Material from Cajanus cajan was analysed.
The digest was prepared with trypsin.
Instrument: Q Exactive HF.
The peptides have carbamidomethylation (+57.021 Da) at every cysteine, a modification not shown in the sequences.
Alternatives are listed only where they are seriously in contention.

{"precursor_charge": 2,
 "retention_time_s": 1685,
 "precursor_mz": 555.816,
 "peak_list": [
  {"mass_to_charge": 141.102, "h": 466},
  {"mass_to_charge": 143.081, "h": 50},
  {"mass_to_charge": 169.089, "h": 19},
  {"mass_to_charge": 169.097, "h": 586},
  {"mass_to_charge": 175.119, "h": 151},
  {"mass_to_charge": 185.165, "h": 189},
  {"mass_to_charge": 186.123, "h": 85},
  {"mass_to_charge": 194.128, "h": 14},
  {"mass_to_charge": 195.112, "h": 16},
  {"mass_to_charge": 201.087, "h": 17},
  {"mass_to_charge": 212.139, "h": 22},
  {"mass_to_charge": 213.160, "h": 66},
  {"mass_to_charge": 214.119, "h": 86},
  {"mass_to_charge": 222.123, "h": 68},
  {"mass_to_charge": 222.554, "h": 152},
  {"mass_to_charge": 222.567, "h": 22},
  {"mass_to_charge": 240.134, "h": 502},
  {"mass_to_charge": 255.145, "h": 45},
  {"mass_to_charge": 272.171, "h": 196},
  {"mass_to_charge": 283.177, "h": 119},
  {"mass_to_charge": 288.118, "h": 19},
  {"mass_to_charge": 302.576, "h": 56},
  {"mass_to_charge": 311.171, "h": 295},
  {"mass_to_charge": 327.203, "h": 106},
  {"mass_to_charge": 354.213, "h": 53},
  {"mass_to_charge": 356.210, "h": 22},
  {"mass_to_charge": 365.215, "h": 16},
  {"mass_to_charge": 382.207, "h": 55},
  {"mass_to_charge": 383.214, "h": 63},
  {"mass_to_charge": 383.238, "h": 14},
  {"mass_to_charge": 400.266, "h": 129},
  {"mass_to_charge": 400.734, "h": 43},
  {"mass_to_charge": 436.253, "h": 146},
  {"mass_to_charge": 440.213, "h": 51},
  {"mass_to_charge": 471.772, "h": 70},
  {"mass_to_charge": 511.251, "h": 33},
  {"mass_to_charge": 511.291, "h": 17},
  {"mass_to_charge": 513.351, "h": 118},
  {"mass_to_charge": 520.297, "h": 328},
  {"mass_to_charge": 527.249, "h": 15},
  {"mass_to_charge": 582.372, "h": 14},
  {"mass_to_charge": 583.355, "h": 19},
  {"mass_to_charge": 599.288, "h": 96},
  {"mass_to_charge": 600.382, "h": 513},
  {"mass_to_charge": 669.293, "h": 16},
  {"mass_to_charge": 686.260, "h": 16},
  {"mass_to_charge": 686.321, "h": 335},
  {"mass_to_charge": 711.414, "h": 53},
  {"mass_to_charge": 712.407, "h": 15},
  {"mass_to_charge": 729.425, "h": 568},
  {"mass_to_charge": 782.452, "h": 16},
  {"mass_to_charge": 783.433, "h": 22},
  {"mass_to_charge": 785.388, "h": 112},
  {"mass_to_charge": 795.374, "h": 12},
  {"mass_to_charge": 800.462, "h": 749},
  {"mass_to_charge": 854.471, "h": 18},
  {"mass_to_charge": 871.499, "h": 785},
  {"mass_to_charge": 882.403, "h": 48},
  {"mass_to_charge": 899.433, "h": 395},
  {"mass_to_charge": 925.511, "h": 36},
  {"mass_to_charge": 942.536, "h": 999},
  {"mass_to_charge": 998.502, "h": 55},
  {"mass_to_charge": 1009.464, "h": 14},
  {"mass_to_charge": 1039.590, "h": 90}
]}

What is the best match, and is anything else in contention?
1. APAAAESIKPR (99%)

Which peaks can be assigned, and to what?
942.54 y9 | 871.50 y8 | 800.46 y7 | 169.10 b2 | 729.43 y6 | 600.38 y5 | 240.13 b3 | 141.10 a2 | 520.30 y10^2+ | 311.17 b4 | 272.17 y2 | 175.12 y1 | 436.25 y8^2+ | 400.27 y3 | 283.18 a4 | 513.35 y4 | 1039.59 y10 | 214.12 internal AAA | 471.77 y9^2+ | 222.12 b3-18 | 382.21 b5 | 354.21 a5 | 711.41 y6-18 | 440.21 internal PAAAE | 143.08 internal AA | 255.15 y2-17 | 400.73 y7^2+ | 925.51 y9-17 | 511.25 b6 | 356.21 y6-18^2+ | 783.43 y7-17 | 212.14 a3 | 583.36 y5-17 | 288.12 internal AES | 854.47 y8-17 | 201.09 internal AE | 511.29 y10-18^2+ | 782.45 y7-18 | 365.22 y6^2+ | 527.25 internal PAAAES | 383.24 y3-17 | 582.37 y5-18
Likely co-fragmented peptide: IVNVSSEAHR [z=2] - 213.16 b2 | 327.20 b3 | 383.21 y3 | 599.29 y5 | 686.32 y6 | 785.39 y7 | 899.43 y8 | 998.50 y9